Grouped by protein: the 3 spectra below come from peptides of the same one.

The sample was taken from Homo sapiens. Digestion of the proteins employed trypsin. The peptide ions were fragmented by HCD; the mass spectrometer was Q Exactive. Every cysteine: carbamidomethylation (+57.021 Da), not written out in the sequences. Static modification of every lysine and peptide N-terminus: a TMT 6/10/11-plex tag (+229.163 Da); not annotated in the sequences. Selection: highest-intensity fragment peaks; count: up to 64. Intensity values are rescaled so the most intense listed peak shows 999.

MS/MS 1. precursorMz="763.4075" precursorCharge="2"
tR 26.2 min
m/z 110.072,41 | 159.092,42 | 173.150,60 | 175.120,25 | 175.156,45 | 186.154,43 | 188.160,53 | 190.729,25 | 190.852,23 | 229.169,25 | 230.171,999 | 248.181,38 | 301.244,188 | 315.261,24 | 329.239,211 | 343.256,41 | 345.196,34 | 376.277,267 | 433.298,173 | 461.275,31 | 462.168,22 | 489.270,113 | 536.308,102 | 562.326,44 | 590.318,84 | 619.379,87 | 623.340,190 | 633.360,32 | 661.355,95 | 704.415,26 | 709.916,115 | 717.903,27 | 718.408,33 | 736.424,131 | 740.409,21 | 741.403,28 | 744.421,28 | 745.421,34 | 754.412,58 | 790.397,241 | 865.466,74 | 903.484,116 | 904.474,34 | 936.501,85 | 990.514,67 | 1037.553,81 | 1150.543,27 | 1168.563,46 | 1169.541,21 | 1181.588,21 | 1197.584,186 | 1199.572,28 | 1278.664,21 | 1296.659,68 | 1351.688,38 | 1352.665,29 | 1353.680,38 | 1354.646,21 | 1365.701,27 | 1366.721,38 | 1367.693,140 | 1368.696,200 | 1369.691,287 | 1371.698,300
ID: VCTAELSCK
Reliability: 90%
Fragment ions:
* 230.171 = whole tag
* 301.244 = a1
* 329.239 = b1
* 376.277 = y1
* 461.275 = a2
* 462.168 = int CTAE
* 489.270 = b2
* 536.308 = y2
* 562.326 = a3
* 590.318 = b3
* 623.340 = y3
* 633.360 = a4
* 661.355 = b4
* 718.408 = y4-H2O
* 736.424 = y4
* 754.412 = precursor-H2O^2
* 790.397 = b5
* 865.466 = y5
* 903.484 = b6
* 936.501 = y6
* 990.514 = b7
* 1037.553 = y7
* 1150.543 = b8
* 1197.584 = y8

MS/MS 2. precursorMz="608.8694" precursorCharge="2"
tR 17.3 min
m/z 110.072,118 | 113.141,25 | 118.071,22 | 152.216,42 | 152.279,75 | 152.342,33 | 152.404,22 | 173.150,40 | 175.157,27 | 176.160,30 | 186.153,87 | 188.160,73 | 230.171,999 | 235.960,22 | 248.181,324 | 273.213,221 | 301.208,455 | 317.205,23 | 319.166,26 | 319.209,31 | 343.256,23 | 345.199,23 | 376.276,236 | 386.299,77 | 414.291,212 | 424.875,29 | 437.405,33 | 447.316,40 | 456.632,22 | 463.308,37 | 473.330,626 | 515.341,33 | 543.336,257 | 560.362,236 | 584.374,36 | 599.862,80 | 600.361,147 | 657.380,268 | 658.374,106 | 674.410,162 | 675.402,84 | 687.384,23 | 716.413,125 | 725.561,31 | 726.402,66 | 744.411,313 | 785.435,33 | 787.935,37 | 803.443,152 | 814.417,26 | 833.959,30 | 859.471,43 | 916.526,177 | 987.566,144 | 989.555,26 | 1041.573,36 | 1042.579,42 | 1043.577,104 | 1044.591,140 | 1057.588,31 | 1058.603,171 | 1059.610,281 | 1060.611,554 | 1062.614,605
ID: ALENSPK
Reliability: 99%
Fragment ions:
* 230.171 = whole tag
* 273.213 = a1
* 301.208 = b1
* 376.276 = y1
* 386.299 = a2
* 414.291 = b2
* 473.330 = y2
* 515.341 = a3
* 543.336 = b3
* 560.362 = y3
* 599.862 = precursor-H2O^2
* 600.361 = precursor-NH3^2
* 657.380 = b4
* 674.410 = y4
* 716.413 = a5
* 726.402 = b5-H2O
* 744.411 = b5
* 785.435 = y5-H2O
* 803.443 = y5
* 916.526 = y6

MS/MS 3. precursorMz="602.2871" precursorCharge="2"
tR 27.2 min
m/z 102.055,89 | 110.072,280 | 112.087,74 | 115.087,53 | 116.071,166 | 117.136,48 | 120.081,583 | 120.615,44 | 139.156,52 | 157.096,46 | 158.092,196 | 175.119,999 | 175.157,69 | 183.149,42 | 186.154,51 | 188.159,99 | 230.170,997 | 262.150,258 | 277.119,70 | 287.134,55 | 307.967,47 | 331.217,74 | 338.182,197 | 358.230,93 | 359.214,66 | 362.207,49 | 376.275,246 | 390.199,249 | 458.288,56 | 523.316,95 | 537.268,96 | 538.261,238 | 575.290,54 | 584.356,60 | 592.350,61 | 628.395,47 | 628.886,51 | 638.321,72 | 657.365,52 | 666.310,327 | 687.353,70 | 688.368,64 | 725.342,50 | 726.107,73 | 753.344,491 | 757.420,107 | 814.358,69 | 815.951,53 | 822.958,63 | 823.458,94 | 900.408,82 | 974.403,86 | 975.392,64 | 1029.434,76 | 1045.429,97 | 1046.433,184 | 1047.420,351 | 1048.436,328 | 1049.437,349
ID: CFESFER
Reliability: 98%
Fragment ions:
* 102.055 = imm. E
* 112.087 = imm. R-NH3
* 120.081 = imm. F
* 158.092 = y1-NH3
* 175.119 = y1
* 230.170 = whole tag
* 287.134 = y2-NH3
* 362.207 = a1
* 390.199 = b1
* 537.268 = b2
* 538.261 = y4
* 638.321 = a3
* 666.310 = b3
* 753.344 = b4
* 900.408 = b5

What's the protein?
Proteoglycan 4 (PRG4, Q92954).

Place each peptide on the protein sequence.
VCTAELSCK (63-71), CFESFER (74-80), ALENSPK (888-894).

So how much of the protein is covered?
2% coverage, from 23 of 1404 residues.